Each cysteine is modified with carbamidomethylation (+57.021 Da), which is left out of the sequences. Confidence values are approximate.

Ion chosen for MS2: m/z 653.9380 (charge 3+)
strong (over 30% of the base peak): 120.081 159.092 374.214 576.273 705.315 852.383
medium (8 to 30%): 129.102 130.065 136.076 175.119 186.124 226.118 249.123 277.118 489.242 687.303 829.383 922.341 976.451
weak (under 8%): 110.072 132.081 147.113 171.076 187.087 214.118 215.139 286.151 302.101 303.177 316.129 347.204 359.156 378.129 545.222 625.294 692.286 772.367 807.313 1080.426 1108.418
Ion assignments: y1 +R = 175.119, y2 +Q = 303.177, y3 +A = 374.214, y4 +D = 489.242, y5 +S = 576.273, y6 +E = 705.315, y7 +F = 852.383, b3 +DKD = 359.156, b5 +GE = 545.222, b6 +F = 692.286, b7 +D = 807.313, b8 +D = 922.341, b9 +W = 1108.418, y2-NH3 = 286.151, y6-H2O = 687.303, b2-H2O = 226.118, b3-H2O^2 = 171.076, a9 = 1080.426, internal-EF-CO = 249.123, internal-EF = 277.118, internal-FDD = 378.129, Imm-F = 120.081, Imm-W = 159.092
Ranked matches: {"DKDGEFDDWFESDAQR": "99%"}
Modifications: none | Formula: C84H114N22O33 | Calculated mass: 1958.7919 Da | Mass error: +0.2 ppm | Taxon: Spodoptera frugiperda | Neutral mass: 1958.792 Da | Order not shown by the fragments: D1-D3, G4-E5

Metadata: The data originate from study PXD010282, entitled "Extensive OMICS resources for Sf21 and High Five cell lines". The study's record names Spodoptera frugiperda and Trichoplusia ni. Sample conditions: strain: Sf21; material: cells; extract: tryptic peptides, high pH reversed-phase prefractionated; method: MaxQuant Andromeda peak list, HCD FTMS. The digesting enzyme was trypsin. Fragment peaks have been charge-reduced to 1+ wherever their charge could be determined.